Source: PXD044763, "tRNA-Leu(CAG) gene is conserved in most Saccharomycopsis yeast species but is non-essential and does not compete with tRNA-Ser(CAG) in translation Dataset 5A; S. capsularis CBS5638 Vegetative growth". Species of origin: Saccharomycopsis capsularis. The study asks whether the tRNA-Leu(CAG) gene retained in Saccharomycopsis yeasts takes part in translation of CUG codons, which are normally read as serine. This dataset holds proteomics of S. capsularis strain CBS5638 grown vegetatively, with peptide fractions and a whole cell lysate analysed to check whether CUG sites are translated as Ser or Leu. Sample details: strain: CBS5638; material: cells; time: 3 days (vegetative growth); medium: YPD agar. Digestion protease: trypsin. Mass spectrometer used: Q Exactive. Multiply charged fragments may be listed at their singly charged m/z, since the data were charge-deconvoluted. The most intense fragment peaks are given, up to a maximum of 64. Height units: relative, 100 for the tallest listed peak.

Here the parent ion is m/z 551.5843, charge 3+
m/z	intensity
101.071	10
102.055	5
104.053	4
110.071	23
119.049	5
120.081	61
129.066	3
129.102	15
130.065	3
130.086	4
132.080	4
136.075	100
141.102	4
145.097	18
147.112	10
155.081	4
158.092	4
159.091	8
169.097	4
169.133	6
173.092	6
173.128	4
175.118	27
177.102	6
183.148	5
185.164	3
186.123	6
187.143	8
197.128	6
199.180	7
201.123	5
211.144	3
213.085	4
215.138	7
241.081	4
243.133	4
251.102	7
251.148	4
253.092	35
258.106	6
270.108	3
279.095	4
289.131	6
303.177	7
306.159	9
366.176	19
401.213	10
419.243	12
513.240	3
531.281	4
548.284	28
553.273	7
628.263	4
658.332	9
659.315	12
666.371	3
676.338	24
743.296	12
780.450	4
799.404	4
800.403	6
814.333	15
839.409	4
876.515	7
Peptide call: DHIFDDAYQEIMR
Confidence: 0.99
Calculated mass: 1651.7301 Da
Error: +0.6 ppm
Cleavages seen: 10 of 12
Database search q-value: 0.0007
Measured neutral mass: 1651.731 Da
Peaks accounted for: y1 = 175.118, y2 = 306.159, y3 = 419.243, y4 = 548.284, y5 = 676.338, y6 = 839.409, b2 = 253.092, b3 = 366.176, b4 = 513.240, b6 = 743.296, b7 = 814.333, y1-17 = 158.092, y2-17 = 289.131, y5-18 = 658.332, y5-17 = 659.315, int(EI-28) = 215.138, int(EI) = 243.133, int(HI) = 251.148, int(QE) = 258.106, immonium Q = 101.071, immonium E = 102.055, immonium M = 104.053, immonium H = 110.071, immonium F = 120.081, immonium Y = 136.075